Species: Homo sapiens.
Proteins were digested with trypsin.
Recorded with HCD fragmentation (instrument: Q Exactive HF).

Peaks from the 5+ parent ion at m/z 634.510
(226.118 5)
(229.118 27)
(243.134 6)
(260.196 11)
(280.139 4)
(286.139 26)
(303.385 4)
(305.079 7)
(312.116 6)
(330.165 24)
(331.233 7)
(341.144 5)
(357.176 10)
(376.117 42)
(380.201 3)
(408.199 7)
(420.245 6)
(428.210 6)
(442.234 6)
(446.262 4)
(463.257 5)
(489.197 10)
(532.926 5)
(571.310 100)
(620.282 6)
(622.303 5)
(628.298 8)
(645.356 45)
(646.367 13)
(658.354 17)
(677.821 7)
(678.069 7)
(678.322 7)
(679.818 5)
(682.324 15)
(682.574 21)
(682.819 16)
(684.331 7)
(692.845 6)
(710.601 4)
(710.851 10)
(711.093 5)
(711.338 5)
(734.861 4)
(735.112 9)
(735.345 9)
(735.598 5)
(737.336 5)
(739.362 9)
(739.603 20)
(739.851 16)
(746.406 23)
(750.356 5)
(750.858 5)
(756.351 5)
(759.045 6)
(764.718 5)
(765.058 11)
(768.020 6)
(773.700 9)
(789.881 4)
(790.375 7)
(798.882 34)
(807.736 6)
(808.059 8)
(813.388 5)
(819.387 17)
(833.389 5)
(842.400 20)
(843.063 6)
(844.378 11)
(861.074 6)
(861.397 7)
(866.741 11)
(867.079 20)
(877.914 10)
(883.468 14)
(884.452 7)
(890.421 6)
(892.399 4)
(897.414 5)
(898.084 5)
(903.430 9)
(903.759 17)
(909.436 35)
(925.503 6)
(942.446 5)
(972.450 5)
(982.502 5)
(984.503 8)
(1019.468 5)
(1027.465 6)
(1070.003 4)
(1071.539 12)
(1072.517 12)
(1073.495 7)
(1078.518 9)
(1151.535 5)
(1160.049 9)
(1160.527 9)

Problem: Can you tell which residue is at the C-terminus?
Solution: Lysine, K.

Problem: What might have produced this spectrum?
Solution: TIDLGAAAHYTGDKASPDQNASTHTPQSSVK
P(correct): 0.99

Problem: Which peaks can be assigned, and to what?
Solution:
int(PQ)	226.12
int(ID)	229.12
int(AAH)	280.14
int(DLG)	286.14
b3	330.17
int(PDQ)	341.14
int(DLGA)	357.18
y4	420.25
y8^2+	442.23
y15^3+	532.93
b6	571.31
y6	645.36
y13-NH3^2+	684.33
y13^2+	692.85
b15-NH3^2+	734.86
y7	746.41
y14^2+	750.36
y14^2+ isotope	750.86
y22^3+	773.70
y15-H2O^2+	789.88
y15-NH3^2+	790.38
y15^2+	798.88
y23^3+	819.39
y16-H2O^2+	833.39
y16^2+	842.40
y24^3+	843.06
y25^3+	866.74
y25^3+ isotope	867.08
y17^2+	877.91
y8	883.47
y26^3+	890.42
y27^3+	909.44
y9	984.50
y20-NH3^2+	1019.47
y21-NH3^2+	1070.00
y10	1071.54
y21^2+	1078.52
y22-NH3^2+	1151.54
y22^2+	1160.05

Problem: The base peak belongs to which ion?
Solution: m/z 571.310 is identified as b6, representing the first 6 residues (TIDLGA), charge 1+.

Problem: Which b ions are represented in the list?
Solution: b3 and b6.